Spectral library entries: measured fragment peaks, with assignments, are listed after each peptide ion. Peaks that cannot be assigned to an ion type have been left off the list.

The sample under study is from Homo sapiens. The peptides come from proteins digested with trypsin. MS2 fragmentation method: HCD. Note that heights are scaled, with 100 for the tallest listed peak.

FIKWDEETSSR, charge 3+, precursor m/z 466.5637
102.0551	35	imm. E
120.0807	100	imm. F
159.0916	9	imm. W
175.1184	11	y1
233.1644	34	a2
245.1235	2	y2-17
261.1593	7	b2
262.1497	6	y2
349.1825	24	y3
410.2053	3	b6^2+
430.2043	5	internal-KWD
432.2171	3	y4-18
450.2300	33	y4
559.2492	6	internal-KWDE
560.2551	10	b9-17^2+
560.7449	7	y9-17^2+
569.2601	17	y9^2+
579.2755	12	y5
616.7971	4	y10-18^2+
625.8010	4	y10^2+
690.2996	3	y6-18
690.3559	3	b5
708.3127	5	y6
805.3270	2	y7-18
819.4036	4	b6
823.3380	5	y7
948.4387	2	b7
991.3996	4	y8-18
1009.4230	9	y8
Match confidence: almost certain

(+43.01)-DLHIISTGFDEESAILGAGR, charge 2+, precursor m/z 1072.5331
120.0806	4	imm. F
175.1189	14	y1
205.0968	2	internal-GF
223.1552	8	internal-LH-28
251.1501	21	internal-LH
272.1241	4	b2
360.1984	10	y4
364.2341	10	internal-LHI
381.1883	16	a3
409.1825	100	b3
473.2835	7	y5
477.3179	2	internal-LHII
494.2747	5	a4
522.2665	42	b4
586.3682	3	y6
617.3353	2	b5-18
635.3499	11	b5
704.3800	2	b6-18
722.3867	2	b6
744.4400	4	y8
873.4867	6	y9
1002.5228	13	y10
1117.5597	5	y11
1142.5565	2	b10
1264.6331	4	y12
1321.6398	19	y13
1422.6871	17	y14
1509.7173	49	y15
1622.8009	53	y16
1735.8838	25	y17
Match confidence: almost certain

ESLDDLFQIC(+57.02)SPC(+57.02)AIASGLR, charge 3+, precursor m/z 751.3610
102.0549	8	a1
120.0806	47	imm. F
133.0424	25	imm. C(cam)
175.1188	7	y1
201.1229	12	internal-SL
217.0808	7	b2
276.1339	11	internal-FQ
329.1241	9	internal-PC(+57.02)A
344.1436	8	internal-LDD
432.2544	13	y4
472.7534	57	y9^2+
503.2912	50	y5
516.2686	9	y10^2+
542.2081	14	b5-18
560.2158	9	b5
616.3745	14	y6
673.3036	12	b6
687.4131	35	y7
707.8420	8	y13-18^2+
820.3696	8	b7
847.4407	34	y8
944.4932	100	y9
948.4300	9	b8
1031.5271	53	y10
1061.4982	9	b9
1191.5508	48	y11
Match confidence: almost certain

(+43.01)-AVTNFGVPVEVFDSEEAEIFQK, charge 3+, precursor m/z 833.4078
120.0807	58	imm. F
129.1022	19	y1-18
130.0861	19	y1-17
147.1125	25	y1
169.1338	36	internal-VP-28
186.1238	18	a2
189.0873	12	internal-SE-28
197.1283	35	internal-VP
201.0866	14	internal-EA
201.1230	15	internal-VT
214.1187	95	b2
215.1388	25	internal-EI-28
216.0975	21	internal-TN
217.0814	8	internal-SE
229.1182	15	internal-VE
243.1337	15	internal-EI
257.1606	17	y2-18
258.1445	29	y2-17
259.0926	8	internal-EE
262.1184	24	internal-NF
263.1027	13	internal-FD
275.1714	22	y2
276.1338	23	internal-FQ
297.1557	48	b3-18
315.1657	25	b3
319.1411	13	internal-NFG
326.1712	100	internal-PVE
330.1300	12	internal-EEA
411.1982	26	b4-18
420.1874	8	internal-TNFG
422.2397	77	y3
425.2393	52	internal-VPVE
429.2084	23	b4
535.3246	35	y4
572.3113	9	internal-PVEVF
576.2752	44	b5
633.2980	32	b6
664.3649	18	y5
687.3367	25	internal-PVEVFD
732.3689	13	b7
735.4050	38	y6
846.4313	8	y7-18
864.4487	30	y7
993.4928	14	y8
1080.5161	29	y9
1195.5502	33	y10
1342.6194	32	y11
1441.6812	21	y12
1766.8511	15	y15
Match confidence: almost certain